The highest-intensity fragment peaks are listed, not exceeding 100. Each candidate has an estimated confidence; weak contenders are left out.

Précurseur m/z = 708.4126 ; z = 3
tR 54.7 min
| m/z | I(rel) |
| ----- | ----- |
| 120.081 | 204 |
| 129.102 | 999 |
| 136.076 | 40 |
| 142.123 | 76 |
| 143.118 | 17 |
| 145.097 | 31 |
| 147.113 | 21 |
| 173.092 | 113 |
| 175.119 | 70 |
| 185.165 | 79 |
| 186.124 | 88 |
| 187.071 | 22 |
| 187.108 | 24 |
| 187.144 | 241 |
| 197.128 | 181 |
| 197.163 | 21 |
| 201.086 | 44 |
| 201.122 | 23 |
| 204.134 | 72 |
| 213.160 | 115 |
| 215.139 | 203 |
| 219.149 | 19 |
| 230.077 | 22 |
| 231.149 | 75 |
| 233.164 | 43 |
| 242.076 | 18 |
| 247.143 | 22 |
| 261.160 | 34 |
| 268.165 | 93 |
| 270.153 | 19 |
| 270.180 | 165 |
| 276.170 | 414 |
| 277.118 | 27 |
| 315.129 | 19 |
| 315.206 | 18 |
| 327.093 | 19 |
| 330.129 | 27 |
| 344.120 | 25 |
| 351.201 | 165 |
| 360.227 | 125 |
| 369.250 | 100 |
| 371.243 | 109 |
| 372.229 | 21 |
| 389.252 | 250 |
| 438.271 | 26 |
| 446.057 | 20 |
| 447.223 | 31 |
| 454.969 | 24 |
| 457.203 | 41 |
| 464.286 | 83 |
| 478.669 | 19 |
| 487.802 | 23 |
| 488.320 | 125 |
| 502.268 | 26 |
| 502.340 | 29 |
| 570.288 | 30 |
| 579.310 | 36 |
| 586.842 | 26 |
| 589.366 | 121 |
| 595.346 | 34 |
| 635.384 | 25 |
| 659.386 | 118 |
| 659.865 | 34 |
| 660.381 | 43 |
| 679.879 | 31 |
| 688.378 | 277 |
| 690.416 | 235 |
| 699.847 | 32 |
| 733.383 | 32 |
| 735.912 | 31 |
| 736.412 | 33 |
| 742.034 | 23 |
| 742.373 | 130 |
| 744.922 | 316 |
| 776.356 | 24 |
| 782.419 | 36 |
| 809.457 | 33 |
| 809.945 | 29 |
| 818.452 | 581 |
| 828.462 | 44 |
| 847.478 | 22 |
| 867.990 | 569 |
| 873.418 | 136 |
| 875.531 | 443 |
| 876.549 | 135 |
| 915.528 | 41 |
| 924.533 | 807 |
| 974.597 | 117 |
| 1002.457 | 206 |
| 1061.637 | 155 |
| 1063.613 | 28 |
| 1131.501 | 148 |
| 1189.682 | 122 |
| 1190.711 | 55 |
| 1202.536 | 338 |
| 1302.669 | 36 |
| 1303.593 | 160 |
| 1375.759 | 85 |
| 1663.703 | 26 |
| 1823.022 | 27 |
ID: FKLVFLGEQSVGKTSLITR (prob. 99%)
Modifications: none
Calculated mass: 2122.2150 Da
Backbone bonds with an ion: 17 of 18
Precursor neutral mass: 2122.216 Da
Order taken from the database: G12-K13
Assignments: 120.08 = imm. F, 175.12 = y1, 185.17 = internal-LV-CO, 186.12 = b3-H2O(2+), 187.07 = internal-GE, 187.11 = internal-SV, 187.14 = internal-IT-CO, 197.13 = internal-IT-H2O, 201.12 = internal-SL, 213.16 = internal-LV, 215.14 = internal-IT, 219.15 = internal-VF-CO, 233.16 = internal-FL-CO, 247.14 = internal-VF, 261.16 = internal-FL, 276.17 = b2, 315.13 = internal-GEQ, 360.23 = internal-LVF, 371.24 = b3-H2O, 372.23 = b3-NH3, 389.25 = b3, 438.27 = y8(2+), 447.22 = internal-FLGE, 487.80 = y9(2+), 488.32 = b4, 502.34 = y4, 586.84 = y11-NH3(2+), 589.37 = y5, 595.35 = y11(2+), 635.38 = b5, 659.39 = y18(3+), 659.87 = y12(2+), 679.88 = y13-NH3(2+), 688.38 = y13(2+), 690.42 = y6, 735.91 = y14-H2O(2+), 736.41 = y14-NH3(2+), 744.92 = y14(2+), 809.46 = y15-H2O(2+), 809.95 = y15-NH3(2+), 818.45 = y15(2+), 867.99 = b16(2+), 875.53 = y8, 915.53 = b17-H2O(2+), 924.53 = b17(2+), 974.60 = y9, 1061.64 = y10, 1189.68 = y11, 1375.76 = y13

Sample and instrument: The sample under study is from Homo sapiens. Proteins were digested with trypsin. The peptide ions were fragmented by HCD.